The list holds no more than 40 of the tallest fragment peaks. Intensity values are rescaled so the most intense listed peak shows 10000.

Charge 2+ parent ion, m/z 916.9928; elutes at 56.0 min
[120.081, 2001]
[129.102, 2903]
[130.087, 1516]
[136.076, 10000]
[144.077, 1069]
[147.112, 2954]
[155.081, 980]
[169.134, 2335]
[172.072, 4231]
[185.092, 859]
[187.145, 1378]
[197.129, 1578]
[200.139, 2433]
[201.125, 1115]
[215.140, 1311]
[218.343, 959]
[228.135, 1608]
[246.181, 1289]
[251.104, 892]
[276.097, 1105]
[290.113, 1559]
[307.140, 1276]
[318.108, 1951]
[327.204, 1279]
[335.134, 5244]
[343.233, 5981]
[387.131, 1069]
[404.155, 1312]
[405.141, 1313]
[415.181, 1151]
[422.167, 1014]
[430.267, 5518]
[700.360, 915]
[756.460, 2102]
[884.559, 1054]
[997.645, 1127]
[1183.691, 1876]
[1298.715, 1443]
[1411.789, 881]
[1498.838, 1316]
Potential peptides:
- NGYSLDGELKNLVSPVK (prob. 99%)
Modifications: none | Theoretical neutral mass: 1831.9680 Da | Precursor mass error: +1.7 ppm | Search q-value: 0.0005
Ion assignments: 136.076 [imm Y], 343.233 [y3], 430.267 [y4], 335.134 [b3], 172.072 [b2], 147.112 [y1], 129.102 [y1-H2O], 200.139 [int. NL-CO], 169.134 [int. PV-CO], 756.460 [y7], 318.108 [b3-NH3], 1183.691 [y11], 228.135 [int. NL], 197.129 [int. PV], 130.087 [y1-NH3], 1298.715 [y12], 1498.838 [y14], 405.141 [b4-NH3], 404.155 [b4-H2O], 246.181 [y2], 327.204 [int. NLV], 307.140 [a3], 415.181 [int. LDGE], 997.645 [y9], 201.125 [int. SL], 144.077 [a2], 884.559 [y8], 422.167 [b4], 251.104 [int. YS], 1411.789 [y13], 185.092 [int. SP]

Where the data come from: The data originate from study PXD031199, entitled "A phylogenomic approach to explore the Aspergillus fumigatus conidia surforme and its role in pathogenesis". Conditions of this sample: material: conidial surface peptides (trypsin shaving); medium: potato dextrose agar. Proteins were digested with trypsin. Instrument used: Q Exactive HF.